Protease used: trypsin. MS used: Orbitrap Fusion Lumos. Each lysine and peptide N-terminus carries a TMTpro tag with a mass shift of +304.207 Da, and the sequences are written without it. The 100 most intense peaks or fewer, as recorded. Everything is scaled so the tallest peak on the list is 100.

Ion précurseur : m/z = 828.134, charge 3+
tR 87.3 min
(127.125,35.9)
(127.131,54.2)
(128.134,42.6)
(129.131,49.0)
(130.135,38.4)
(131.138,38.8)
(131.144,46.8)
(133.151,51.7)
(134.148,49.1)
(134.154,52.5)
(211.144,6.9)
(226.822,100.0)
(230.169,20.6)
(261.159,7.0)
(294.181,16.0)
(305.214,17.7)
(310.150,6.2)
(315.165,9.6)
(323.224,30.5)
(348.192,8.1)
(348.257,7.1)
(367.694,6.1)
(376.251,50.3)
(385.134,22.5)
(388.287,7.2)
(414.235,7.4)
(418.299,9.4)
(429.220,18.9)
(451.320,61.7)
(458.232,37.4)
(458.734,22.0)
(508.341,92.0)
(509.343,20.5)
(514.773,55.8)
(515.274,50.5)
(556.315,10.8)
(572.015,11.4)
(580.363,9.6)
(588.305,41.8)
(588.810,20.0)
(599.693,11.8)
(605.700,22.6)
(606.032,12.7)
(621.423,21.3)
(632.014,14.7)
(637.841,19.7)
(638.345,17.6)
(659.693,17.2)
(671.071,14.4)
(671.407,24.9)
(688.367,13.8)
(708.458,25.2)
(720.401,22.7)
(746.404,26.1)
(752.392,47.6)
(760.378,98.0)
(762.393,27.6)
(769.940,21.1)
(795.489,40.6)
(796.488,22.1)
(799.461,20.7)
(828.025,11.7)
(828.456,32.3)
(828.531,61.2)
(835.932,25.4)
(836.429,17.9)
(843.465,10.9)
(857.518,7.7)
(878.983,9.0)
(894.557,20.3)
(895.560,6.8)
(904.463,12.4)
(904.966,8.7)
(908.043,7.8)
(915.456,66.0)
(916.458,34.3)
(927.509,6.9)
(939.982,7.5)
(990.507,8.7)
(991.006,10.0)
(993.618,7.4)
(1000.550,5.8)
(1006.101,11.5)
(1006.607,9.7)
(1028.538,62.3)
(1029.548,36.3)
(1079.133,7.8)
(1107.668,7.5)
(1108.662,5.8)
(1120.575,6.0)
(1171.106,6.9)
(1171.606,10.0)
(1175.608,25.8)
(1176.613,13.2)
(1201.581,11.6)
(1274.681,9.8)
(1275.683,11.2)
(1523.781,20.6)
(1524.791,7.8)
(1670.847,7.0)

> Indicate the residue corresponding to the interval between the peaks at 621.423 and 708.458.
Difference 87.035, in line with serine (S) (residue mass 87.032).

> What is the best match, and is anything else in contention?
MTTNYIFVTGGVVSSLGK
Probability: 0.99

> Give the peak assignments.
451.320  y1
508.341  y2
621.423  y3
708.458  y4
795.489  y5
894.557  y6
993.618  y7
1107.668  y9
752.392  b4
915.456  b5
1028.538  b6
1175.608  b7
1274.681  b8
1000.550  a6
315.165  internal VTGG
348.192  internal FVT
305.214  tag ion
127.125  reporter ion
127.131  reporter ion
128.134  reporter ion
129.131  reporter ion
130.135  reporter ion
131.138  reporter ion
131.144  reporter ion
133.151  reporter ion
134.148  reporter ion
134.154  reporter ion
509.343  y2 isotope
796.488  y5 isotope
895.560  y6 isotope
916.458  b5 isotope
1029.548  b6 isotope
1108.662  y9 isotope
1176.613  b7 isotope
1275.683  b8 isotope

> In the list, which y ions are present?
y1, y2, y3, y4, y5, y6, y7 and y9.

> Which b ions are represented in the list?
b4, b5, b6, b7 and b8.

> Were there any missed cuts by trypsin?
Missed cleavages: none.